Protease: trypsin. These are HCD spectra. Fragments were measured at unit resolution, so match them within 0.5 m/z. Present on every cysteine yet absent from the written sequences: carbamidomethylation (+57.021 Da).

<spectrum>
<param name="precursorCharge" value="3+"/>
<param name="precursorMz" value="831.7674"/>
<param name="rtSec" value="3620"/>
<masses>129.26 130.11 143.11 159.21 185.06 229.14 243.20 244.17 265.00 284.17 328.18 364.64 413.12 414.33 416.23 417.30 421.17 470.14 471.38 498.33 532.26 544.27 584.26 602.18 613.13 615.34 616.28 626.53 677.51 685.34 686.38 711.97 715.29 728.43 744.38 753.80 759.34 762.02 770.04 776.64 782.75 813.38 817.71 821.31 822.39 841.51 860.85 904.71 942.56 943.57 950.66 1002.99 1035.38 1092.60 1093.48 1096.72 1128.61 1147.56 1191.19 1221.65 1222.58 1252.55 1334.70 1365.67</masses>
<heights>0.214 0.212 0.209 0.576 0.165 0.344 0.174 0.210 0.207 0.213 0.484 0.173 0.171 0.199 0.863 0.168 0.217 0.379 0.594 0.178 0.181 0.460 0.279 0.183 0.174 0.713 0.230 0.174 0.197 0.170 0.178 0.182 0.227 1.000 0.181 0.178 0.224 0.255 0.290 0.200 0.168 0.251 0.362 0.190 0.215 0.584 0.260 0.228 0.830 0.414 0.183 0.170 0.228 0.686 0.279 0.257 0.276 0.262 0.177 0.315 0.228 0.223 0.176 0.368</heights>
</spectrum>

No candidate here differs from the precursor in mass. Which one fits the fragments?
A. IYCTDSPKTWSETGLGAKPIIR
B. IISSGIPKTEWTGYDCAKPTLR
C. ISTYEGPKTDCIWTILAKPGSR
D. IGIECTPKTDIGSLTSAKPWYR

Best fit: C
Matching the b and y ions to the spectrum gives 4 for A, 3 for B, 19 for C and 3 for D.

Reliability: firm
Fragment ions: 728.43: y7, 416.23: y4, 942.56: y9, 615.34: y6, 1092.60: b10, 841.51: y8, 159.21: immonium W, 544.27: y5, 943.57: y9 M+1, 1365.67: b12, 1093.48: b10 M+1, 1128.61: y10, 1147.56: y20++, 1096.72: y19++, 616.28: y6 M+1, 759.34: y13++ or y20-H2O+++, 1252.55: b11, 284.17: b3-H2O, 244.17: y2-H2O, 776.64: b13++, 950.66: y17++, 417.30: y4 M+1